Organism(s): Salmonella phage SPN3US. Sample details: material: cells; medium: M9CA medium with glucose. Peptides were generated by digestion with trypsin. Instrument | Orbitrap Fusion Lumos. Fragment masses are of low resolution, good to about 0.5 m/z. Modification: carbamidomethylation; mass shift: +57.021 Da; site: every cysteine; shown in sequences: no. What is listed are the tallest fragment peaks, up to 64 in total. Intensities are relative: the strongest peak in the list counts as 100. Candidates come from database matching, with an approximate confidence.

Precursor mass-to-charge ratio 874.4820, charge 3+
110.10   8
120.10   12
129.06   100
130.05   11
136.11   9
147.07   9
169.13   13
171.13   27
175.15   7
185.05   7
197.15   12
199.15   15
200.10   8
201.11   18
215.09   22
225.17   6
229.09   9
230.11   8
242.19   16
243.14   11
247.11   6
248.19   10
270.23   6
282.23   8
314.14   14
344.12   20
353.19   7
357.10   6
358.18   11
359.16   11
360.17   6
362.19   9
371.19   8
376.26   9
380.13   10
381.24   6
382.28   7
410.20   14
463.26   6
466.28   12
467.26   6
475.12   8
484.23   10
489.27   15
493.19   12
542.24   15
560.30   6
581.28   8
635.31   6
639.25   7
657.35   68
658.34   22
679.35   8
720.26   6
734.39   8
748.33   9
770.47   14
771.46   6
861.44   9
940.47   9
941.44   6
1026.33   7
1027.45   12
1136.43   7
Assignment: ELKLDYTLKPMDFSGIIPALQTK, probability 99%
Formula: C121H197N27O35S | Calculated mass: 2620.4186 Da | Bonds covered: 11 of 22
Ions assigned:
immonium F 120.10
y1-H2O 129.06
immonium Y 136.11
y1 147.07
a2 215.09
b2-H2O 225.17
y2 248.19
b3-H2O 353.19
y3-H2O 358.18
b3 371.19
y3 376.26
b4-H2O 466.28
b4 484.23
y4 489.27
y5-H2O 542.24
y5 560.30
b5-H2O 581.28
y6 657.35
y6 isotope 658.34
a6 734.39
y7 770.47
y7 isotope 771.46
y9 940.47
y9 isotope 941.44
y10 1027.45